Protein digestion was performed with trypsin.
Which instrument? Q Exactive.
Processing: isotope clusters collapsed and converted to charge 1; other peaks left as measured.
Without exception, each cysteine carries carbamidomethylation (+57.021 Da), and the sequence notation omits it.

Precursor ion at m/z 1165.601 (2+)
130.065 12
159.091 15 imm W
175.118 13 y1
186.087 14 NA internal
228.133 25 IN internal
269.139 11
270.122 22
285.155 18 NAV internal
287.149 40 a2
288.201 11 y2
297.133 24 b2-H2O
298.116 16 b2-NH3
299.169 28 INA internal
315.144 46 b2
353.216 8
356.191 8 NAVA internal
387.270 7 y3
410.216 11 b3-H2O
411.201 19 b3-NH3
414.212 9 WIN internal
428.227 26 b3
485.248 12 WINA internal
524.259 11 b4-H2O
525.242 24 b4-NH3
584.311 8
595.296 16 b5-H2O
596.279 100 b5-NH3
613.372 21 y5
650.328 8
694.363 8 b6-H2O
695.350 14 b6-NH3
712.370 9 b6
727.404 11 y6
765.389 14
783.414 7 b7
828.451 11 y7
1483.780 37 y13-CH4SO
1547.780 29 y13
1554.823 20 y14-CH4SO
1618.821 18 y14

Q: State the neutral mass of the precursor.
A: It comes to 2329.187 Da, via (m/z − 1.00728) × 2.

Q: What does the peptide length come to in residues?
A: It has 20 residues.

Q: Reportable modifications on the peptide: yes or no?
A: Yes, the peptide carries oxidation on M13.

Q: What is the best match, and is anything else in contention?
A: QWINAVAPTNFLM[Oxidation]TNPEVLR (confidence 99%)

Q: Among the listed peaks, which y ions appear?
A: y1, y2, y3, y5, y6, y7, y13 and y14.

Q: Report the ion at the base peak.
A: The ion b5-NH3 accounts for m/z 596.279: the first 5 residues (QWINA), charge 1+ after loss of ammonia.

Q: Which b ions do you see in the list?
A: b2, b3, b6 and b7.

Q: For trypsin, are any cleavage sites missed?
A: Count: 0.